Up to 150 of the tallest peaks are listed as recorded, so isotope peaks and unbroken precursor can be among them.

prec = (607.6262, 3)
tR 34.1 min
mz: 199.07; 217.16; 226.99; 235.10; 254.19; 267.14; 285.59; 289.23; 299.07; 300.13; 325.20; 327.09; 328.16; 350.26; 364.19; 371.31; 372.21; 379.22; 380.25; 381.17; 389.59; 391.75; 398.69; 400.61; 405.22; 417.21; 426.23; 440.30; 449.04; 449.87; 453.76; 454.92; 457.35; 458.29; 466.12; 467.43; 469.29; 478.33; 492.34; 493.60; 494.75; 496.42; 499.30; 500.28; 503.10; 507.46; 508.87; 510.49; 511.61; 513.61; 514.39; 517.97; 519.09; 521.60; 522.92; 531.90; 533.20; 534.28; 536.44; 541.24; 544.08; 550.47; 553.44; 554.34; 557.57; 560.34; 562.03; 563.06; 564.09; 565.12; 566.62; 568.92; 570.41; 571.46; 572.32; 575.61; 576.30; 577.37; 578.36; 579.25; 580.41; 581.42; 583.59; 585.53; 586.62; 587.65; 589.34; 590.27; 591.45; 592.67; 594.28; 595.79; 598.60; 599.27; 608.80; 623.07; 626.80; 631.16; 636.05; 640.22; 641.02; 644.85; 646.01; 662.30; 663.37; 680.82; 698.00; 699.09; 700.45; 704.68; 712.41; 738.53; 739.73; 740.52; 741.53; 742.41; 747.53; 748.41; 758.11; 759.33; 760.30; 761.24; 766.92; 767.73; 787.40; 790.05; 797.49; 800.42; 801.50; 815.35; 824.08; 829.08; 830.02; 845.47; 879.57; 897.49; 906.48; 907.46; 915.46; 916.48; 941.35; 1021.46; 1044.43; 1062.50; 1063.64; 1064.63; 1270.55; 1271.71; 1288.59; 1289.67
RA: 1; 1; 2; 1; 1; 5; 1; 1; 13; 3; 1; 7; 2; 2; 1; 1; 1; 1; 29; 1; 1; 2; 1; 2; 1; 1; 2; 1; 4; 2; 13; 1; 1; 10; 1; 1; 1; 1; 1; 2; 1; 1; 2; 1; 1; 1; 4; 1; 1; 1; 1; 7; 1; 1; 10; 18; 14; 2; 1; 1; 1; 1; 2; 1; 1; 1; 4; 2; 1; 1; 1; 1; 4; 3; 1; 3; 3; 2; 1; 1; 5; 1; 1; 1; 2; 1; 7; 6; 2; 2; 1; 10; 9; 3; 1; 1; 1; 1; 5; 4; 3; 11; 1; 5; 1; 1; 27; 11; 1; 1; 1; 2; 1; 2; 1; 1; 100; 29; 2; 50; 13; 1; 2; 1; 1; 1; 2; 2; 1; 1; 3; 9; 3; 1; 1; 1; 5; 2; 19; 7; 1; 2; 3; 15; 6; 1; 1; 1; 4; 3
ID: RAATVAETDFPEPM(+15.99)NR (99%)
Modifications: oxidation on M14 | Calculated mass: 1819.8523 Da | Matched intensity: 42% | Bonds covered: 7 of 15 | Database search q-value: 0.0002 | Precursor neutral mass: 1819.857 Da | Residues whose order the peaks leave open: R1-A3, T4-A6, E7-T8, P13-R16
What each peak is:
y4 2+ 267.14
b3 299.07
y6 2+ 380.25
b8-H2O 2+ 391.75
b8 2+ 400.61
y7 2+ 453.76
b9 2+ 458.29
b10-H2O 2+ 522.92
b10 2+ 531.90
y4 533.20
y4 iso1 534.28
b6 570.41
b11 2+ 580.41
b12 2+ 644.85
y5 662.30
y5 iso1 663.37
y6 759.33
y6 iso1 760.30
y7 906.48
y7 iso1 907.46
b9 915.46
b9 iso1 916.48
b10 1062.50
b10 iso1 1063.64
b12 1288.59
b12 iso1 1289.67

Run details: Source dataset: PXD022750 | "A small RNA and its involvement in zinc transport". Sampled organism(s): Haloferax volcanii. Experimental condition: strain: H66; genotype: wild type; material: cells; extract: cytosolic fraction; medium: Hv-Ca medium with uracil; time: exponential phase (OD650 0.6-0.74). Enzyme: trypsin. Data were collected with CID fragmentation on LTQ Orbitrap Velos. MS2 resolution: low (0.5 m/z tolerance).